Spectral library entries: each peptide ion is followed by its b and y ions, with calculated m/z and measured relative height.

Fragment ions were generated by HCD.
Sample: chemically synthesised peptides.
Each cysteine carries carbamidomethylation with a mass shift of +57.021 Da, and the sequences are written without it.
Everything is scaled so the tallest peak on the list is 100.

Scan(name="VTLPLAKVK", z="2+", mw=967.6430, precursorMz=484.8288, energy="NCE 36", peak_list=[(147.113, 6, "y1"), (201.123, 28, "b2"), (246.181, 7, "y2"), (328.229, 43, "y6²⁺"), (374.276, 12, "y3"), (384.771, 3, "y7²⁺"), (445.313, 25, "y4"), (558.397, 18, "y5"), (655.450, 100, "y6"), (723.476, 3, "b7"), (768.534, 17, "y7"), (869.582, 9, "y8")])

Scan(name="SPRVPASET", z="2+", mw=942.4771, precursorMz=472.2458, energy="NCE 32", peak_list=[(120.066, 98, "y1"), (185.092, 7, "b2"), (220.634, 2, "b4²⁺"), (249.108, 3, "y2"), (269.161, 11, "b5²⁺"), (304.679, 7, "b6²⁺"), (341.193, 24, "b3"), (348.195, 7, "b7²⁺"), (412.717, 4, "b8²⁺"), (440.262, 48, "b4"), (504.230, 5, "y5"), (537.314, 5, "b5"), (608.352, 100, "b6"), (695.383, 87, "b7"), (759.400, 3, "y7"), (824.426, 87, "b8")])

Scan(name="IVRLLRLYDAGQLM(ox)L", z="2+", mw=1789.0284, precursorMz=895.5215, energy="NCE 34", peak_list=[(132.102, 2, "y1"), (213.160, 4, "b2"), (279.137, 9, "y2"), (369.261, 7, "b3"), (392.221, 2, "y3"), (482.345, 1, "b4"), (514.342, 2, "b8²⁺"), (571.856, 100, "b9²⁺"), (595.429, 3, "b5"), (607.374, 3, "b10²⁺"), (635.885, 9, "b11²⁺"), (648.339, 2, "y6"), (699.914, 20, "b12²⁺"), (751.530, 2, "b6"), (756.456, 14, "b13²⁺"), (829.974, 5, "b14²⁺"), (838.979, 21, "y14²⁺"), (1142.704, 6, "b9"), (1270.763, 2, "b11")])

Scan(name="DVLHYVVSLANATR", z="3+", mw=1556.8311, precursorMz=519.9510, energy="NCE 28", peak_list=[(175.119, 4, "y1"), (215.103, 5, "b2"), (231.127, 2, "y4²⁺"), (266.646, 6, "y5²⁺"), (276.167, 9, "y2"), (323.188, 6, "y6²⁺"), (347.204, 18, "y3"), (364.192, 4, "b6²⁺"), (366.704, 4, "y7²⁺"), (413.727, 4, "b7²⁺"), (416.238, 1, "y8²⁺"), (457.243, 12, "b8²⁺"), (461.247, 82, "y4"), (465.246, 7, "b4"), (513.785, 3, "b9²⁺"), (532.284, 100, "y5"), (628.309, 17, "b5"), (641.843, 1, "b12²⁺"), (645.368, 19, "y6"), (672.375, 3, "y12²⁺"), (727.377, 42, "b6"), (732.400, 35, "y7"), (826.446, 21, "b7"), (831.468, 4, "y8"), (913.478, 25, "b8"), (1026.562, 2, "b9"), (1097.599, 2, "b10")])